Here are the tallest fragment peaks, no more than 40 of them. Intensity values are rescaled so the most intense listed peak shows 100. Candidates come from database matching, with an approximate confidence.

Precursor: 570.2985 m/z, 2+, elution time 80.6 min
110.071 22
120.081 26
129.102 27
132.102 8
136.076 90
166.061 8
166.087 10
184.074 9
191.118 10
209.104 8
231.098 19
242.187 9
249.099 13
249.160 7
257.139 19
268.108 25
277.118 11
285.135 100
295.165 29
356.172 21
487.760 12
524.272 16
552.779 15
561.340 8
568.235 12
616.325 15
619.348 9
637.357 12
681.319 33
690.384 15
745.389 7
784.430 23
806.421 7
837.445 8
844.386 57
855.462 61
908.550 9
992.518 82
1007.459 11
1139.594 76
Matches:
1) FHAFLKTEF | secure
Formula: C57H78N12O13; Precursor error: +1.2 ppm; Share of listed intensity explained: 58%; Cleavages seen: 6 of 8; Neutral mass: 1138.582 Da
Interpreted peaks: 166.087 is y1, 524.272 is y4, 637.357 is y5, 784.430 is y6, 855.462 is y7, 992.518 is y8, 285.135 is b2, 356.172 is b3, 616.325 is b5, 487.760 is b8++, 277.118 is y2-H2O, 619.348 is y5-H2O, 837.445 is y7-H2O, 257.139 is a2, 1139.594 is parent, 209.104 is int(HA), 231.098 is int(TE), 242.187 is int(LK), 110.071 is Imm-H, 120.081 is Imm-F

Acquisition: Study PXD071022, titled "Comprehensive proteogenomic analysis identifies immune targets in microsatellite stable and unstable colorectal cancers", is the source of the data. Species of origin: Homo sapiens. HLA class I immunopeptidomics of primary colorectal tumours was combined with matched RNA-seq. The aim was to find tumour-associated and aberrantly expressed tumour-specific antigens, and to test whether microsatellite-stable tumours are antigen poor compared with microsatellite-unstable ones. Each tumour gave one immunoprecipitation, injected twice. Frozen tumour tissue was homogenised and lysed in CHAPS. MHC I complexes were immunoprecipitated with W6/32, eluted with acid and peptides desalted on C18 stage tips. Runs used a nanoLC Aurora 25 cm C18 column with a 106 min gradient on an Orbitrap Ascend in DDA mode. Sample details: material: primary tumor tissue (colon); clinical group: colorectal adenocarcinoma; extract: HLA class I peptides (W6/32 immunoprecipitation). The peptides went into the measurement without being digested by a protease. Acquisition instrument: Orbitrap Ascend.